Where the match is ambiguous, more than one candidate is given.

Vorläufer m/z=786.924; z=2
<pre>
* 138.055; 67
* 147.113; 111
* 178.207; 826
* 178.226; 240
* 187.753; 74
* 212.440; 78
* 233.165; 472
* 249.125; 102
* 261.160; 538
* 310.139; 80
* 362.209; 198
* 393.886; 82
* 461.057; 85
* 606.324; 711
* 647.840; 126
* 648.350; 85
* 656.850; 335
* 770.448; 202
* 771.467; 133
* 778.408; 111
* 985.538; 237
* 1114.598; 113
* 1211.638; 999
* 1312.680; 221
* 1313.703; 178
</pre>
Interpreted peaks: 1211.64 (y11) | 606.32 (y11^2) | 261.16 (b2) | 233.17 (a2) | 656.85 (y12^2) | 985.54 (y9) | 1312.68 (y12) | 770.45 (y7) | 362.21 (b3) | 647.84 (y12-H2O^2) | 1114.60 (y10) | 778.41 (p-NH3^2) | 147.11 (y1) | 249.13 (internal FT)
Proposed peptide: IFTPETNPRAGLEK, strong, 90%
Elemental formula: C70H113N19O22; Monoisotopic mass: 1571.8308 Da; Matched intensity: 70%; Cleavages seen: 6 of 13; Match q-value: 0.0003; Protein: Plasminogen (PLG, P12545); Protein positions: 515-528

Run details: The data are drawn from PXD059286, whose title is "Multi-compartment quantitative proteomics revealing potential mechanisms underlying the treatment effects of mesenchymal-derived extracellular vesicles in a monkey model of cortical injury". The specimen is from Macaca mulatta. Sample conditions: material: depleted plasma; health: cortical injury of primary motor cortex; time: 14 days after injury (before second infusion). Digestion of the proteins employed trypsin. Spectra were acquired by HCD fragmentation; the instrument was Orbitrap Fusion Lumos.